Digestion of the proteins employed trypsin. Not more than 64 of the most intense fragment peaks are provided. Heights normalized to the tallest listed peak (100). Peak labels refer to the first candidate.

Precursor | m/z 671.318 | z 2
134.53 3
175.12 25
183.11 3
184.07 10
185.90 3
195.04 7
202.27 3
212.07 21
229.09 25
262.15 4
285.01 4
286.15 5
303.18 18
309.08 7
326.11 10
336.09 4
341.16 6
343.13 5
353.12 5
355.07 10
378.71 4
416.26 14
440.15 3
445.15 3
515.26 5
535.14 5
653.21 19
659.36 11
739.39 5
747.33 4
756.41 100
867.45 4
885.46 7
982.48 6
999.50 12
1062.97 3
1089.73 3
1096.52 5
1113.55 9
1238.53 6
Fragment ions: y6 at 756.41, b2 at 229.09, y1 at 175.12, b2-17 at 212.07, y2 at 303.18, y3 at 416.26, y8 at 999.50, y5 at 659.36, b3-17 at 326.11, y9 at 1113.55, y7 at 885.46, y8-17 at 982.48, int. PGW at 341.16, y6-17 at 739.39, y9-17 at 1096.52, y2-17 at 286.15, b3 at 343.13, y7-18 at 867.45, y6^2 at 378.71, b4-17 at 440.15
Sequences that fit:
1) NNNNEPGWIQR, 99%
Modified residues: none
Chemical formula: C56H84N20O19
Calculated mass: 1340.6222 Da
Intensity explained: 73%
Bonds covered: 8 of 10
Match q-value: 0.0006
Precursor neutral mass: 1340.621 Da
Residues the ladder does not order: G7-W8